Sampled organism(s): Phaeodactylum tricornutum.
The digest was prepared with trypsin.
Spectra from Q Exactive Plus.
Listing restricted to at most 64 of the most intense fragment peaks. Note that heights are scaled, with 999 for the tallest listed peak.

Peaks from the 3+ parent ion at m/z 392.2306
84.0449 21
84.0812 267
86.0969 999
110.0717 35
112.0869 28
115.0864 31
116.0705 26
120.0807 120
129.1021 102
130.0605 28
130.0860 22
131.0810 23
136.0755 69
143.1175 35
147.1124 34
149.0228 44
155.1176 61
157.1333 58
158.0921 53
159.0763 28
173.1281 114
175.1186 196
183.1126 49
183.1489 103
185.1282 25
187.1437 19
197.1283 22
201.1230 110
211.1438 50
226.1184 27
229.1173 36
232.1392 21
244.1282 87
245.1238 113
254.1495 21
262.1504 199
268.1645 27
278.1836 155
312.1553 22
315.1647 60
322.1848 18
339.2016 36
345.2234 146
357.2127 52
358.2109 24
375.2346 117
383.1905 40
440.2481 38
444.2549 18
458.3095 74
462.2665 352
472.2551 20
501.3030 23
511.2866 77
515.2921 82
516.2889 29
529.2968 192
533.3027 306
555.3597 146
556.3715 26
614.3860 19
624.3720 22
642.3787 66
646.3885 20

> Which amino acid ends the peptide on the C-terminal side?
R, arginine.

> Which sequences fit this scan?
KDLTALASISR
Certainty: 0.99
Alternative assignments: n/a

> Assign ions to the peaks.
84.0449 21 none
84.0812 267 imm(K-NH3)
86.0969 999 imm(L/I)
110.0717 35 none
112.0869 28 imm(R-NH3)
115.0864 31 none
116.0705 26 none
120.0807 120 none
129.1021 102 none
130.0605 28 none
130.0860 22 none
131.0810 23 int. AS-CO
136.0755 69 none
143.1175 35 none
147.1124 34 none
149.0228 44 none
155.1176 61 none
157.1333 58 int. AL-CO
158.0921 53 y1-NH3
159.0763 28 int. AS
173.1281 114 int. SI-CO
175.1186 196 y1
183.1126 49 int. SI-H2O
183.1489 103 none
185.1282 25 int. AL
187.1437 19 none
197.1283 22 none
201.1230 110 int. SI
211.1438 50 none
226.1184 27 b2-H2O
229.1173 36 int. DL
232.1392 21 none
244.1282 87 b2
245.1238 113 y2-NH3
254.1495 21 none
262.1504 199 y2
268.1645 27 none
278.1836 155 none
312.1553 22 none
315.1647 60 none
322.1848 18 none
339.2016 36 b3-H2O
345.2234 146 none
357.2127 52 b3
358.2109 24 y3-NH3
375.2346 117 y3
383.1905 40 none
440.2481 38 b4-H2O
444.2549 18 y4-H2O
458.3095 74 none
462.2665 352 y4
472.2551 20 none
501.3030 23 a5
511.2866 77 b5-H2O
515.2921 82 y5-H2O
516.2889 29 none
529.2968 192 b5
533.3027 306 y5
555.3597 146 none
556.3715 26 none
614.3860 19 a6
624.3720 22 b6-H2O
642.3787 66 b6
646.3885 20 y6

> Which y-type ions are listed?
y1, y2, y3, y4, y5 and y6.

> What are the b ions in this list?
b2, b3, b5 and b6.

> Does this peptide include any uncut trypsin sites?
1, namely after K1.